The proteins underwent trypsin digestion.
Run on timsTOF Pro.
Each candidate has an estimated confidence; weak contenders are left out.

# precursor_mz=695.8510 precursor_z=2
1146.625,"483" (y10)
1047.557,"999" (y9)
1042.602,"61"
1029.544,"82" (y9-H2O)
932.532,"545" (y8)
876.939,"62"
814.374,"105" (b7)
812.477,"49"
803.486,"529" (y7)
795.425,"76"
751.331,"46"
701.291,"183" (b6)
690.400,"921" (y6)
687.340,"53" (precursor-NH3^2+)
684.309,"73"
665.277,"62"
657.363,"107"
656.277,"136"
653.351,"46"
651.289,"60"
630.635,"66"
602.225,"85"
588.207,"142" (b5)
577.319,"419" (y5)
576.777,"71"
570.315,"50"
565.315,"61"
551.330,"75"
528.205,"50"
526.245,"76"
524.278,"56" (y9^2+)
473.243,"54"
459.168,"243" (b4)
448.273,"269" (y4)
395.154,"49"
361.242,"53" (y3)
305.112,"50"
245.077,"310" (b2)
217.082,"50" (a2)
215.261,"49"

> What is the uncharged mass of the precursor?
Using (m/z − 1.00728) × 2, the mass is 1389.687 Da.

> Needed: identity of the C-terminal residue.
Lysine (K)

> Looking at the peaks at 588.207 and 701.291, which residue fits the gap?
Subtraction gives 113.084, which matches the residue mass of leucine or isoleucine (L/I) (113.084).

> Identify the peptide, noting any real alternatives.
* DEVDELLESLTK (confidence 0.99)

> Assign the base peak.
The ion at m/z 1047.557 is y9, corresponding to the last 9 residues (DELLESLTK), charge 1+.

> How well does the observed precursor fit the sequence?
Expected m/z 695.8510; deviation 0.0 ppm.